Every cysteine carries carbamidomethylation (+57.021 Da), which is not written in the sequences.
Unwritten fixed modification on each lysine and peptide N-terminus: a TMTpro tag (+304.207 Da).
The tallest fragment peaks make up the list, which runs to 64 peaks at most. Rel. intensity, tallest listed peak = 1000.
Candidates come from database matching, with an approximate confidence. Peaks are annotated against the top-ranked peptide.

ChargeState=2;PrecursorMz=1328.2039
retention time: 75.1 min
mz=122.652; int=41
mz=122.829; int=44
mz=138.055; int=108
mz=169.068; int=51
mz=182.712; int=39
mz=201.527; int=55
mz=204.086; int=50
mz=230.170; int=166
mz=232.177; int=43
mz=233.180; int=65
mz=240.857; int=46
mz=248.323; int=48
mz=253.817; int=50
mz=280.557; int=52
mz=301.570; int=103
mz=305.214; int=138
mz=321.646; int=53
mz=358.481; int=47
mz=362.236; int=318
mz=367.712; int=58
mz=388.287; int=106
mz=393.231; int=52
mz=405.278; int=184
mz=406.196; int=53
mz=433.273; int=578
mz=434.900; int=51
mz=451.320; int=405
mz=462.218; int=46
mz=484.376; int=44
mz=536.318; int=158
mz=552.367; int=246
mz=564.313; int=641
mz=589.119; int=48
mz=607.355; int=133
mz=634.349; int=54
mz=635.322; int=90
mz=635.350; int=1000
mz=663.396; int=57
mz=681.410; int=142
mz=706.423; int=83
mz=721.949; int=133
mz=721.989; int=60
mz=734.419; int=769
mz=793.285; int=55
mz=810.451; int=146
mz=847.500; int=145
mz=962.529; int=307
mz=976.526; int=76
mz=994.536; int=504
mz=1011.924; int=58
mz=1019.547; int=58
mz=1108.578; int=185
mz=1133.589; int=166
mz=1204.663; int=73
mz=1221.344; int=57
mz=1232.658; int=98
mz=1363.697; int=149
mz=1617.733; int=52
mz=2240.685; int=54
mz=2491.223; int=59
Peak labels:
451.320 → y1
552.367 → y2
681.410 → y3
810.451 → y4
994.536 → y6
1108.578 → y7
362.236 → b1
433.273 → b2
564.313 → b3
635.350 → b4
734.419 → b5
847.500 → b6
962.529 → b7
1019.547 → b8
1133.589 → b9
1232.658 → b10
1363.697 → b11
663.396 → y3-H2O
976.526 → y6-H2O
405.278 → a2
536.318 → a3
607.355 → a4
706.423 → a5
1204.663 → a10
305.214 → intact tag
Interpretation: GAMAVIDGNVMAINPSEETK (confidence 0.99)
Modifications: only the fixed ones | Elemental formula: C101[13C]14H193N25[15N]4O37S2 | Precursor error: +1.0 ppm | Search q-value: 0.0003

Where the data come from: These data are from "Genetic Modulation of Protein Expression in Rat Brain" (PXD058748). The sample material stems from Rattus norvegicus. Sample conditions: material: whole brain. The digest was prepared with trypsin. Instrument: Orbitrap Fusion, HCD.